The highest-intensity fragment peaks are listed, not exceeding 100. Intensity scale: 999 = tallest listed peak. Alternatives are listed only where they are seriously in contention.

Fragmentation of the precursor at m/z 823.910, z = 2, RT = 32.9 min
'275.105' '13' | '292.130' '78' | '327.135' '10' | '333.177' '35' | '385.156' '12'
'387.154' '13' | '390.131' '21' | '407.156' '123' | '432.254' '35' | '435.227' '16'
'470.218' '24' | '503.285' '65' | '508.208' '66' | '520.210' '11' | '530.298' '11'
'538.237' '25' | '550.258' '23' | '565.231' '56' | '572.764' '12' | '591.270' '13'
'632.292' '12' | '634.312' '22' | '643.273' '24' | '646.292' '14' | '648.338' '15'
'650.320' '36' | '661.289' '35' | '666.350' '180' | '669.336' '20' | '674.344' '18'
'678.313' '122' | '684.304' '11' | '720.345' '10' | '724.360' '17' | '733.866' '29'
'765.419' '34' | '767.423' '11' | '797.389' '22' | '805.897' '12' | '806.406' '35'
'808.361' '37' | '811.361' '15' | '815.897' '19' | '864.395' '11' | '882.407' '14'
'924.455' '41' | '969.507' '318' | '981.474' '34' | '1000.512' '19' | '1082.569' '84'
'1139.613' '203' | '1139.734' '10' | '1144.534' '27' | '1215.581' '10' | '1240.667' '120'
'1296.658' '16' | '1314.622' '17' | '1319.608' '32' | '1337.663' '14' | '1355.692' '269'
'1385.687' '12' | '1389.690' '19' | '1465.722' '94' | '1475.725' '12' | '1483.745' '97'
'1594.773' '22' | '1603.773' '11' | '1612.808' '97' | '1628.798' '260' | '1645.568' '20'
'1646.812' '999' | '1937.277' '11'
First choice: YQDTGLFGVYAVADK - almost certain, 99%
Chemical formula: C76H111N17O24; Theoretical neutral mass: 1645.7988 Da; Bonds covered: 12 of 14; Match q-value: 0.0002; Neutral mass: 1645.805 Da; Termini: one end was not made by the enzyme; Stretches of unproven order: F7-G8, D14-K15
Peaks accounted for: 1646.812: parent, 969.507: y9, 1355.692: y13, 1139.613: y11, 666.350: y6, 407.156: b3, 678.313: b6, 1240.667: y12, 1483.745: y14, 1465.722: y14-H2O, 292.130: b2, 508.208: b4, 503.285: y5, 565.231: b5, 808.361: b7-NH3, 650.320: a6, 432.254: y4, 661.289: b6-NH3, 333.177: y3, 981.474: b9, 765.419: y7, 733.866: y14-NH3²⁺, 1144.534: b10, 390.131: b3-NH3, 669.336: y13-H2O²⁺, 1314.622: b12, 648.338: y6-H2O, 882.407: b8, 1337.663: y13-H2O, 275.105: b2-NH3, 1385.687: b13, 864.395: b8-H2O, 1215.581: b11

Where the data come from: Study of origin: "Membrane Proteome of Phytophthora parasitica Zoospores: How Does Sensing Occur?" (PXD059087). This one is from Phytophthora nicotianae. Experimental condition: material: zoospore flagella membrane fraction; time: zoospore stage; medium: V8 liquid medium, then 2% water agar for 7 days, zoospores released in water; extract: membrane-enriched (Mem-PER), SDS-PAGE gel band in-gel tryptic digest. Enzyme used for proteolysis: trypsin. Which instrument? timsTOF Pro.